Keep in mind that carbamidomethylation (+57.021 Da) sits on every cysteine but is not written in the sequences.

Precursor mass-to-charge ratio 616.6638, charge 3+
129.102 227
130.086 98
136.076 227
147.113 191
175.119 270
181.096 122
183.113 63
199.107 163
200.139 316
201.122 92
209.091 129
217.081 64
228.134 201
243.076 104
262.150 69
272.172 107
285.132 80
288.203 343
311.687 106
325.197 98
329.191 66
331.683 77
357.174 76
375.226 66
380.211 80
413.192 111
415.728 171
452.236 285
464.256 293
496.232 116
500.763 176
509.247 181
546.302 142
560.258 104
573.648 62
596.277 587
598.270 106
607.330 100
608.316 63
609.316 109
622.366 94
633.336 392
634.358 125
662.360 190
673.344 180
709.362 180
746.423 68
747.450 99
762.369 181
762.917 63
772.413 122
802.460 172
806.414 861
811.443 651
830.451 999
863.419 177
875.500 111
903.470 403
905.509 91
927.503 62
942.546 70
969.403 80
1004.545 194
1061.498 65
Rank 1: EPPSLRPAPPPISGGGYR
How sure: 0.99
Mods: none; Molecular formula: C83H130N24O24; Precursor mass error: +0.3 ppm; Observed mass: 1846.970 Da; Peptide ends: one end was not made by the enzyme; Order not fixed by the main ion series: S4-A8, G14-Y17
Labelled peaks: 136.08 Imm-Y, 175.12 y(1), 183.11 internal SL-H2O, 199.11 a(2), 201.12 internal SL, 209.09 b(2)-H2O, 325.20 internal RPA, 331.68 b(6)-H2O^2, 380.21 b(7)-H2O^2, 415.73 b(8)-H2O^2, 452.24 y(9)^2, 464.26 b(9)-H2O^2, 500.76 y(10)^2, 509.25 y(5), 573.65 y(17)^3, 596.28 y(6), 622.37 internal PSLRPA, 662.36 b(6)-H2O, 709.36 y(7), 762.92 y(15)^2, 806.41 y(8), 811.44 y(16)^2, 830.45 b(8)-H2O, 903.47 y(9), 927.50 b(9)-H2O

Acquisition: The sample analysed here came from Mus musculus. Sample conditions: strain: C57BL/6; material: jejunum enterocytes. Protease for the digest: trypsin. For these spectra the fragmentation method was HCD.